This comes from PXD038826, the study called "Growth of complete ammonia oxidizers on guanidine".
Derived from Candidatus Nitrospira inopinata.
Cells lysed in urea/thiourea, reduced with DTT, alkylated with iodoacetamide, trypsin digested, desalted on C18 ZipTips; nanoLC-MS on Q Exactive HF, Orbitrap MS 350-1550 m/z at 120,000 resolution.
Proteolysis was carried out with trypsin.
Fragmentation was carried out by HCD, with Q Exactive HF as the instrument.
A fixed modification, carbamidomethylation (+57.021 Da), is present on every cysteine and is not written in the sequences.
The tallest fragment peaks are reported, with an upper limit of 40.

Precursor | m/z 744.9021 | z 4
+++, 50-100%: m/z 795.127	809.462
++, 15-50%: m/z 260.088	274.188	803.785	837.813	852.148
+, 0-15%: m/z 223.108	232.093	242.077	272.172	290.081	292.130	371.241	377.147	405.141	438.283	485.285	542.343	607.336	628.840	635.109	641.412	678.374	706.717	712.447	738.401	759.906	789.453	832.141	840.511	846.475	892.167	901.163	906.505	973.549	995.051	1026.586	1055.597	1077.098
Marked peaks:
ion	m/z
a(3)	232.09
b(3)-H2O	242.08
b(3)	260.09
y(2)	274.19
internal YQ	292.13
b(4)-H2O	405.14
internal PLAR	438.28
y(8)++	485.29
y(11)++	628.84
y(12)++	678.37
y(13)++	759.91
y(21)+++	809.46
y(22)+++	852.15
y(23)+++	906.51
y(17)++	995.05
Sequence: DGSYQPLARPLFIYVSAEAAK[Carbamyl]RPEVR
Probability correct: 35%
Neutral mass: 2975.579 Da